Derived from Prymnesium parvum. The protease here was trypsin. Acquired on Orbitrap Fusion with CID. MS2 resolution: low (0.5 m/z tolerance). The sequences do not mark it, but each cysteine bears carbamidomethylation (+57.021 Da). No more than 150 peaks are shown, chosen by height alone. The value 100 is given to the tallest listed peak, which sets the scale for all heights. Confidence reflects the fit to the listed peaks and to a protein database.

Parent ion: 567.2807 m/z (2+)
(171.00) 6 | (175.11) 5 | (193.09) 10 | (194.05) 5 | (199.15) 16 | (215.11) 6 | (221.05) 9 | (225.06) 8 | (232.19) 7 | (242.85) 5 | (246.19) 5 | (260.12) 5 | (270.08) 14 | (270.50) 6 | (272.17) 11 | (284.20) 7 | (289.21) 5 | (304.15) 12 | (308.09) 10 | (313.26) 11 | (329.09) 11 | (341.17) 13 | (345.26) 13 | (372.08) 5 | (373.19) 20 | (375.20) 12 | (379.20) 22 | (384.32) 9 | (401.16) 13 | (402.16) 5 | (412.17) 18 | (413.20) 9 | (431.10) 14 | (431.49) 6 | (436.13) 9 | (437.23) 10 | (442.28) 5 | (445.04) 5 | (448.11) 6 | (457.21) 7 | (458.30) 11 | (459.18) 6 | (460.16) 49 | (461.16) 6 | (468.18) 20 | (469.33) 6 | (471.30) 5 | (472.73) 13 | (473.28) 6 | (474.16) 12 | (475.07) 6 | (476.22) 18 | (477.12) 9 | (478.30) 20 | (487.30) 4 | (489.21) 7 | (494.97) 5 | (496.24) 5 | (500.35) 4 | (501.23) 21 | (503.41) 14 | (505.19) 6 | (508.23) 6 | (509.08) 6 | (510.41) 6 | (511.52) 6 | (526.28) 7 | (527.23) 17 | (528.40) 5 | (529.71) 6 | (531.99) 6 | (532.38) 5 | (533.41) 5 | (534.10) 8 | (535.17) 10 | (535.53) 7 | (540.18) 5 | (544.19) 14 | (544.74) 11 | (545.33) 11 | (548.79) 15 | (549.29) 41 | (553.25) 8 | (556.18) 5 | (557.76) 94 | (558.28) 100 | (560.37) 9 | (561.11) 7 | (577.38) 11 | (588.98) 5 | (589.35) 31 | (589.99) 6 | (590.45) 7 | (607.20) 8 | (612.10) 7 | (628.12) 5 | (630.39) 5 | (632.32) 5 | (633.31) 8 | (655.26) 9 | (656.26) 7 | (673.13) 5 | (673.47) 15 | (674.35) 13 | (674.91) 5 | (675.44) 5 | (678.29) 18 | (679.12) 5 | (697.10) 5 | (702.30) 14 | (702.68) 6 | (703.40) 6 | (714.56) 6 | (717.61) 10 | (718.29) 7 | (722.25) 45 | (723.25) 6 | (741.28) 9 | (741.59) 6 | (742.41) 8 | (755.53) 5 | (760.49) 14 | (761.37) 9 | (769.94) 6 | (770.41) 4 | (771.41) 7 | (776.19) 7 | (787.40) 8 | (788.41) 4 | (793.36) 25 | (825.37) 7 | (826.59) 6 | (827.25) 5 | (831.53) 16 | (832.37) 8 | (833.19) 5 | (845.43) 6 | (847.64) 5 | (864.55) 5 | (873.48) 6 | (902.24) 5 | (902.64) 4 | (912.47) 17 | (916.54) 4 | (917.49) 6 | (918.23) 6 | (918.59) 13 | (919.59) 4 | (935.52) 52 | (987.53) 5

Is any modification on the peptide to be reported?
Yes, it is modified: oxidation on M9.

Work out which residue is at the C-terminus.
Arginine (R)

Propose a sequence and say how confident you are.
VVAAADEVM(+15.99)GR - 99%

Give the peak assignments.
{"175.11": "y1 +R", "232.19": "y2 +G", "379.20": "y3 +M(+15.99)", "478.30": "y4 +V", "607.20": "y5 +E", "304.15": "y5^2+", "722.25": "y6 +D", "793.36": "y7 +A", "935.52": "y9 +AA", "468.18": "y9^2+", "199.15": "b2 +VV", "270.08": "b3 +A", "341.17": "b4 +A", "412.17": "b5 +A", "527.23": "b6 +D", "755.53": "b8 +EV", "460.16": "y4-18", "313.26": "a4", "558.28": "parent-18^2+", "528.40": "b6 iso1", "723.25": "y6 iso1"}

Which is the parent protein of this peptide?
SAM domain-containing protein (AB1Y20_010210, A0AB34K6Q6), residues 408 to 418.

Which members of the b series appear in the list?
b2, b3, b4, b5, b6 and b8.

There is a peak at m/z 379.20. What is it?
The ion y3 accounts for m/z 379.20: the last 3 residues (MGR), charge 1+.

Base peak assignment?
m/z: 558.28 | Ion: parent-18^2+ | Description: the whole peptide after loss of water